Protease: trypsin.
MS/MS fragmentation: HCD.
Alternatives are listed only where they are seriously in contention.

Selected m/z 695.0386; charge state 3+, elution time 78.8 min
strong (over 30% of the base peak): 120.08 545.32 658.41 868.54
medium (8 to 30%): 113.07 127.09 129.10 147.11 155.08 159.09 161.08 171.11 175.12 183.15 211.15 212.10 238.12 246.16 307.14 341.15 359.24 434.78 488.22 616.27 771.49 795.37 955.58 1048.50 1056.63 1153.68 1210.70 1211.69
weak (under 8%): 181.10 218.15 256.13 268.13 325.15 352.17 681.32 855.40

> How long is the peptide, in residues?
It has 20 residues.

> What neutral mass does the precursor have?
A neutral mass of 2082.094 Da follows from (m/z − 1.00728) × 3.

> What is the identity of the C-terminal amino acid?
R (arginine).

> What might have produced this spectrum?
GSPNEFAGIGPTSPLLWLAR (confidence 99%)

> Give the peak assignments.
- 175.12: y1 +R
- 246.16: y2 +A
- 359.24: y3 +L
- 545.32: y4 +W
- 658.41: y5 +L
- 771.49: y6 +L
- 868.54: y7 +P
- 434.78: y7(2+)
- 955.58: y8 +S
- 1056.63: y9 +T
- 1153.68: y10 +P
- 1210.70: y11 +G
- 855.40: b9-H2O
- 127.09: internal-GP-CO
- 155.08: internal-GP
- 171.11: internal-GI
- 183.15: internal-PL-CO
- 211.15: internal-PL
- 212.10: internal-PN
- 238.12: internal-GPT-H2O
- 256.13: internal-GPT
- 341.15: internal-PNE
- 488.22: internal-PNEF
- 616.27: internal-PNEFAG
- 120.08: immonium F
- 159.09: immonium W